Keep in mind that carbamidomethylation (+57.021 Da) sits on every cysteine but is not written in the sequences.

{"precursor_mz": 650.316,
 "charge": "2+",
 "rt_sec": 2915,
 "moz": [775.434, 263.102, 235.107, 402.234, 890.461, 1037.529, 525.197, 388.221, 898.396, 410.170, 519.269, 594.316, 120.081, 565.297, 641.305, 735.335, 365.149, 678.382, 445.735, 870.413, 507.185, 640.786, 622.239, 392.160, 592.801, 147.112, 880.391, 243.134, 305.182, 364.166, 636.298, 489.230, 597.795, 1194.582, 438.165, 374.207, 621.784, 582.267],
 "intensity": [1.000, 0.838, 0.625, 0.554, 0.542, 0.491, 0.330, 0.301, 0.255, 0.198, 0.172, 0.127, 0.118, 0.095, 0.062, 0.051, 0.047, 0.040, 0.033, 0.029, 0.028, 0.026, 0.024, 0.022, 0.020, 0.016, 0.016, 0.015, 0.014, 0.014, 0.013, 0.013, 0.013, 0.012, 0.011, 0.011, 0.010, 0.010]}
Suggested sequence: DFFDPLYPGTK, probability 0.99
PTMs: none | Formula: C63H86N12O18 | Calculated monoisotopic mass: 1298.6183 Da | Neutral mass: 1298.617 Da | Order not fixed by the main ion series: G9-T10
Ion assignments:
* 147.112 = y1 +K
* 305.182 = y3 +GT
* 402.234 = y4 +P
* 565.297 = y5 +Y
* 678.382 = y6 +L
* 775.434 = y7 +P
* 388.221 = y7^2
* 890.461 = y8 +D
* 445.735 = y8^2
* 1037.529 = y9 +F
* 519.269 = y9^2
* 592.801 = y10^2 +F
* 263.102 = b2 +DF
* 410.170 = b3 +F
* 525.197 = b4 +D
* 735.335 = b6 +PL
* 898.396 = b7 +Y
* 392.160 = b3-H2O
* 507.185 = b4-H2O
* 880.391 = b7-H2O
* 235.107 = a2
* 641.305 = parent-H2O^2
* 374.207 = internal-PLY
* 489.230 = internal-DPLY
* 120.081 = imm. F

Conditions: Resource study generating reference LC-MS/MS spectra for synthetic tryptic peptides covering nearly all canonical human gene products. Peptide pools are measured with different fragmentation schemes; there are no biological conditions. Ion dissociation was performed by HCD. The sample consists of synthetic peptides.